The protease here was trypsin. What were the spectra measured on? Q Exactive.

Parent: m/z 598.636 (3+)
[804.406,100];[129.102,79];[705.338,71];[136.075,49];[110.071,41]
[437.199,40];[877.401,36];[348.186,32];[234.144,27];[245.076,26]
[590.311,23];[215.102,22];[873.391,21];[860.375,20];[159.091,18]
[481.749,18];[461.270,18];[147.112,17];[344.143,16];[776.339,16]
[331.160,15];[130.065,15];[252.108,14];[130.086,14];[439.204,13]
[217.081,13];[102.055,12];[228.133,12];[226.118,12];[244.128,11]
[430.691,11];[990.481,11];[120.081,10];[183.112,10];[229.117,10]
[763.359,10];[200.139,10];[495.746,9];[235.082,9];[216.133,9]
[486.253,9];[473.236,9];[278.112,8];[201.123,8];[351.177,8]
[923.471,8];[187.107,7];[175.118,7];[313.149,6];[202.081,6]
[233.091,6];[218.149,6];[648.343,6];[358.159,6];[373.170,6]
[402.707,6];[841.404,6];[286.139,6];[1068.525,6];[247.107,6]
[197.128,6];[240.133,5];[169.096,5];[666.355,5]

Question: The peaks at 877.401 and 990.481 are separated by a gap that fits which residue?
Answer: A difference of 113.080 is observed; it matches leucine or isoleucine (L/I), residue mass 113.084.

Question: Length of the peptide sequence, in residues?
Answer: The peptide is 15 residues long.

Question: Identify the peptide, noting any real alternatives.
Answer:
* IDKEYNNIVDELNSK - secure, 99%

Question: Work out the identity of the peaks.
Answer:
- y1+, 147.112
- y2+, 234.144
- y3+, 348.186
- y4+, 461.270
- y5+, 590.311
- y6+, 705.338
- y7+, 804.406
- y7++, 402.707
- b2+, 229.117
- b4+, 486.253
- b6+, 763.359
- b7+, 877.401
- b7++, 439.204
- b8+, 990.481
- b8++, 495.746
- y1-H2O+, 129.102
- y1-NH3+, 130.086
- y2-H2O+, 216.133
- y3-NH3+, 331.160
- b7-NH3+, 860.375
- b7-NH3++, 430.691
- a2+, 201.123
- internal VD-CO, 187.107
- internal NI-CO, 200.139
- internal NS, 202.081
- internal VD, 215.102
- internal DE-CO, 217.081
- internal NI, 228.133
- internal DK, 244.128
- internal DE, 245.076
- internal YN, 278.112
- internal VDE, 344.143
- internal DEL, 358.159
- internal DKE, 373.170
- E immonium, 102.055
- Y immonium, 136.075
Likely co-fragmented peptide: NHVTLTWAPPTDDGGSK, 3+, precursor 599.29. Ions: b2+ 252.108, b3+ 351.177, b6+ 666.355, y8+ 776.339, y9+ 873.391, b8+ 923.471